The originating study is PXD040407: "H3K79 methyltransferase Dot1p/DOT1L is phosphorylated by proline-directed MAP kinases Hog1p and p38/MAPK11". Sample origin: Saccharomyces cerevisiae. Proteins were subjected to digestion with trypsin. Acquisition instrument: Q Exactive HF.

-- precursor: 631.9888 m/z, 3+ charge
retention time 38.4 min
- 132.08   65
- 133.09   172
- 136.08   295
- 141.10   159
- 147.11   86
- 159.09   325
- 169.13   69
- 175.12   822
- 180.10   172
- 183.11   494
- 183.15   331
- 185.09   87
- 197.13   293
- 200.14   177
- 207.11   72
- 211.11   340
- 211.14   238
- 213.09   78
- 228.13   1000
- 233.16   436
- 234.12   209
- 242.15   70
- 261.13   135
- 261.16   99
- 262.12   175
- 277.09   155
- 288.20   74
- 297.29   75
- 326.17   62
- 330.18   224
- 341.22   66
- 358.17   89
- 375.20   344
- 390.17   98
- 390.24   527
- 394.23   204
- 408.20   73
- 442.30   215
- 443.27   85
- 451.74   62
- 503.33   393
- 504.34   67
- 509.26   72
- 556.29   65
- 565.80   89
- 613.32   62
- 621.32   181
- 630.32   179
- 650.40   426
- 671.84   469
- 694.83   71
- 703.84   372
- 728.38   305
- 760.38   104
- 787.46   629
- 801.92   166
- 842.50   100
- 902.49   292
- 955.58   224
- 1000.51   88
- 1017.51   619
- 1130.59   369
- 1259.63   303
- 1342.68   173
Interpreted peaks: 175.12 [y1] | 200.14 [a2] | 211.11 [b2-NH3] | 228.13 [b2] | 233.16 [internal FL-CO] | 234.12 [internal NF-CO] | 261.13 [internal LM(+15.99)] | 261.16 [internal FL] | 262.12 [internal NF] | 277.09 [internal M(+15.99)E] | 358.17 [b3-NH3] | 375.20 [b3] | 390.17 [internal LM(+15.99)E] | 390.24 [y3] | 394.23 [y6(2+)] | 408.20 [internal FLM(+15.99)] | 451.74 [y7(2+)] | 503.33 [y4] | 509.26 [y8(2+)] | 565.80 [y9(2+)] | 621.32 [y10-H2O(2+)] | 630.32 [y10(2+)] | 650.40 [y5] | 671.84 [y11-CH4SO(2+)] | 694.83 [y11-H2O(2+)] | 703.84 [y11(2+)] | 728.38 [y12-CH4SO(2+)] | 760.38 [y12(2+)] | 787.46 [y6] | 902.49 [y7] | 1017.51 [y8] | 1130.59 [y9] | 1259.63 [y10] | 1342.68 [y11-CH4SO]
Suggested sequence: LNFLM(+15.99)EIDDHFISKR [99%]
Elemental formula: C85H132N22O25S
Monoisotopic mass: 1892.9455 Da
Mass error: -0.5 ppm
Intensity explained: 69%
Backbone bonds with an ion: 12 of 14
Species: Saccharomyces cerevisiae
Order not fixed by the main ion series: L1-N2, S13-K14